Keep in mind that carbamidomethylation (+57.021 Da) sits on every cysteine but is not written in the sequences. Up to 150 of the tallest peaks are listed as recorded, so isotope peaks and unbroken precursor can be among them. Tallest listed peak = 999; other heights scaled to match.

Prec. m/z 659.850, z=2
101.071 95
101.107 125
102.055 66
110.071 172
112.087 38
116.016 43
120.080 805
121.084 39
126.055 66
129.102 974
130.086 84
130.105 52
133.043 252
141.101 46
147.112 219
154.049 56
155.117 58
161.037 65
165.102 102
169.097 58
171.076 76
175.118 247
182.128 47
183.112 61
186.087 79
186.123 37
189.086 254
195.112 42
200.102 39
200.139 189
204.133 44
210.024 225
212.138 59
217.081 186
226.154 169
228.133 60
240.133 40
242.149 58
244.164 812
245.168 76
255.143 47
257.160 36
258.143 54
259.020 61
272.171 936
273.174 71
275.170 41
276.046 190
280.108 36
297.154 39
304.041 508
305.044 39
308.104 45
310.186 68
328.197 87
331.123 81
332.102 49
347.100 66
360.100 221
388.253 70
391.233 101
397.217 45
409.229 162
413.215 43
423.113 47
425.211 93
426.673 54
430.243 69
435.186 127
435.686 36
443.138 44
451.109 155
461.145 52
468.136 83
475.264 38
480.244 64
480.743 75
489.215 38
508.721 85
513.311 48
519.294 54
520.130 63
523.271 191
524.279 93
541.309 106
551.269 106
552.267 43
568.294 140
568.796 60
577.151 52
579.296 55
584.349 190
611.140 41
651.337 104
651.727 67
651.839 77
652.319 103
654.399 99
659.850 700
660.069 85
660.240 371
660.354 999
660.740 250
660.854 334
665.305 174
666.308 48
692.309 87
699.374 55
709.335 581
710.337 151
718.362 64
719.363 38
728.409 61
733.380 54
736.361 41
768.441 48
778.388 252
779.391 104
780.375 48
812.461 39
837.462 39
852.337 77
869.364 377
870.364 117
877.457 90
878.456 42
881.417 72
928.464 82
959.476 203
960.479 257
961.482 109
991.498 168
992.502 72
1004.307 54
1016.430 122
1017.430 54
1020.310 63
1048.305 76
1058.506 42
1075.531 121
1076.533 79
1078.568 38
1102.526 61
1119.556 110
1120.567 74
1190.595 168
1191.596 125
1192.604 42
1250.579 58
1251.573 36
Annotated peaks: y1 +K = 147.112 | y2 +P = 244.164 | y3 +F = 391.233 | y5 +NC = 665.305 | y6 +I = 778.388 | y7 +V = 877.457 | y8 +N = 991.498 | y9 +Q = 1119.556 | y10 +A = 1190.595 | b2 +KA = 200.139 | b3 +Q = 328.197 | b5 +NV = 541.309 | b7 +IN = 768.441 | b8 +C = 928.464 | b9 +F = 1075.531 | y1-H2O = 129.102 | y1-NH3 = 130.086 | y2-H2O = 226.154 | y9-NH3 = 1102.526 | b2-H2O = 182.128 | b2-NH3 = 183.112 | b3-H2O = 310.186 | b4-NH3 = 425.211 | b9-NH3 = 1058.506 | a1 = 101.107 | a5 = 513.311 | p-NH3²⁺ = 651.337 | p²⁺ = 659.850 | int AQNV = 413.215 | immonium Q = 101.071 | immonium F = 120.080 | immonium C(cam) = 133.043 | immonium F iso1 = 121.084 | y1-H2O iso1 = 130.105 | y2 iso1 = 245.168 | p-NH3²⁺ iso1 = 651.839 | p²⁺ iso1 = 660.354 | p²⁺ iso2 = 660.854 | y5 iso1 = 666.308 | y6 iso1 = 779.391 | y7 iso1 = 878.456 | y8 iso1 = 992.502 | b9 iso1 = 1076.533 | y9 iso1 = 1120.567 | y10 iso1 = 1191.596 | y10 iso2 = 1192.604
Likeliest peptide: KAQNVINCFPK
Chance of being right: 99%
Mods: only the fixed ones
Elemental formula: C58H95N17O16S
Matched intensity: 44%
Species: Mus musculus

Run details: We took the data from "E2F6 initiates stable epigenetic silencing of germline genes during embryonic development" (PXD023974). The sample originates from Mus musculus. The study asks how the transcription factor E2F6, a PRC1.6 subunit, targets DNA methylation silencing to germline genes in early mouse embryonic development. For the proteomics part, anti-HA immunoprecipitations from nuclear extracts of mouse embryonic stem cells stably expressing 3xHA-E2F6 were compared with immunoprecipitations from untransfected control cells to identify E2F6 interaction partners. Experimental condition: strain: E14TG2a embryonic stem cells; material: nuclear extract; genotype: control (no tagged E2F6); treatment: anti-HA immunoprecipitation. For these measurements the instrument was Q Exactive Plus.